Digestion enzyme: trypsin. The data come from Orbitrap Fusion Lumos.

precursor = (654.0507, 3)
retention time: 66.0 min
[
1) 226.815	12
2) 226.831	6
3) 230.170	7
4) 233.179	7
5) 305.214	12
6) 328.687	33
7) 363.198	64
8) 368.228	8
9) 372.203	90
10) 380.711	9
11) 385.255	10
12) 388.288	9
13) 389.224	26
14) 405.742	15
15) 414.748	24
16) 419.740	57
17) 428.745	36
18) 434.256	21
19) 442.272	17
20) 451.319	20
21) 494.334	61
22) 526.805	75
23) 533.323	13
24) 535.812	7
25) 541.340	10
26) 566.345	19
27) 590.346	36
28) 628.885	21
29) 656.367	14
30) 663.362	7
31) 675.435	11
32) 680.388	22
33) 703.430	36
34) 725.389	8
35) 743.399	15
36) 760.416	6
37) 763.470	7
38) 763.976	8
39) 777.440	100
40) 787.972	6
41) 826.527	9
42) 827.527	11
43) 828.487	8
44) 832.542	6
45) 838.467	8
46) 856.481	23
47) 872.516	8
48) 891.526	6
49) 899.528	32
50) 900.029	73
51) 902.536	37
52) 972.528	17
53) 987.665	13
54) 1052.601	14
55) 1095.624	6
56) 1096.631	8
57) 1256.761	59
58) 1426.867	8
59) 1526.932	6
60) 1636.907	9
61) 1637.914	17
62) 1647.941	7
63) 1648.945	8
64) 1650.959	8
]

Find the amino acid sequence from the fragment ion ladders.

For precursor m/z 654.0507 and charge 3+: neutral mass 1959.130 Da.

y fragments, read from the C-terminus, starting with one water and one proton (19.018):
y1 451.319: +432.301 = K(+304.21)
y2 566.345: +115.026 = D
y3 680.388: +114.043 = N
y4 777.440: +97.052 = P
The gap from the last y ion to the whole peptide (MH+) is 1182.70, which corresponds to a gap, left open

b series, N-terminal residue first, counted from a proton (1.007):
b1 442.272: +441.265 = H with the terminal +304.21
b2 541.340: +99.068 = V
b3 656.367: +115.027 = D
b4 743.399: +87.032 = S
b5 856.481: +113.082 = L/I

Across the two ladders, b 856.481 to the complement of y 777.440: 327.22 = a gap, left open

From these steps alone: [+304.2071]-HVDSL[327.22]PNDK[+304.2071]. Mass does not tell L from I, so L stands for either.

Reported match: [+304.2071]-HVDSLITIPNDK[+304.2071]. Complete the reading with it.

The gap of 327.22 is ITI, calculated 327.216.
The peptide's calculated mass is 1959.129 Da.

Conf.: confident, 99%
Fragment ions:
- 451.32: y1+
- 566.35: y2+
- 680.39: y3+
- 777.44: y4+
- 389.22: y4++
- 442.27: b1+
- 541.34: b2+
- 656.37: b3+
- 328.69: b3++
- 743.40: b4+
- 372.20: b4++
- 856.48: b5+
- 428.75: b5++
- 535.81: b7++
- 663.36: y3-NH3+
- 760.42: y4-NH3+
- 380.71: y4-NH3++
- 872.52: y5-H2O+
- 725.39: b4-H2O+
- 363.20: b4-H2O++
- 838.47: b5-H2O+
- 419.74: b5-H2O++
- 1052.60: b7-H2O+
- 526.81: b7-H2O++
- 828.49: a5+
- 305.21: tag ion
Probable second peptide in the scan: [+304.2071]-EVGIPGDLGK[+304.2071]PIR, charge 3, m/z 653.74; its peaks: y3+ 385.26, b2+ 533.32, b3+ 590.35, b4+ 703.43, b7+ 972.53, y6+ 987.67, y9+ 1256.76, y11+ 1426.87